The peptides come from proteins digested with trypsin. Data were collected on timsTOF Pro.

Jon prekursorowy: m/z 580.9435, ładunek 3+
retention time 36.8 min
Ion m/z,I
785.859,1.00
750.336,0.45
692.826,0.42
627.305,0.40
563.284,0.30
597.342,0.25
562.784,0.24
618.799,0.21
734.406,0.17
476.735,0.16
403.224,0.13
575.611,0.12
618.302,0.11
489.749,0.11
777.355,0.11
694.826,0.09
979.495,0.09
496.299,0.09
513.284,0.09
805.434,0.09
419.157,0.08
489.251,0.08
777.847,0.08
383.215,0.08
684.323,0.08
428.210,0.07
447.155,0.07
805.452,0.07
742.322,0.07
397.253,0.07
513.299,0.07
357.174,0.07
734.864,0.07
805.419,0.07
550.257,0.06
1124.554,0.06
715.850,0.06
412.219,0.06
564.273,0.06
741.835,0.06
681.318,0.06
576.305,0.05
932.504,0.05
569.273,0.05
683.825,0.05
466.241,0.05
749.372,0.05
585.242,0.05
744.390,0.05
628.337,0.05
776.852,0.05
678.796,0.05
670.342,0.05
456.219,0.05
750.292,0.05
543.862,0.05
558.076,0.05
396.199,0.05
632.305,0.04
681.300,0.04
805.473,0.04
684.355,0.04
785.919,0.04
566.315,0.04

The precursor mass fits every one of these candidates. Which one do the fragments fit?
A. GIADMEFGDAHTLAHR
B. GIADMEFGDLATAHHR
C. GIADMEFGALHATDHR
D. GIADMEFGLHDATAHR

Pick A, GIADMEFGDAHTLAHR.

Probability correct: 99%
Explained peaks:
* 357.174 = b4
* 383.215 = y3
* 403.224 = y7²⁺
* 447.155 = internal ADME
* 489.251 = y9²⁺
* 496.299 = y4
* 562.784 = y10²⁺
* 563.284 = y10²⁺ 13C
* 597.342 = y5
* 618.302 = y11-H2O²⁺
* 618.799 = y11-NH3²⁺
* 627.305 = y11²⁺
* 683.825 = y12-H2O²⁺
* 684.323 = y12-H2O²⁺ 13C
* 692.826 = y12²⁺
* 734.406 = y6
* 741.835 = y13-NH3²⁺
* 750.336 = y13²⁺
* 776.852 = y14-H2O²⁺
* 777.355 = y14-NH3²⁺
* 785.859 = y14²⁺
* 805.434 = y7
* 1124.554 = y10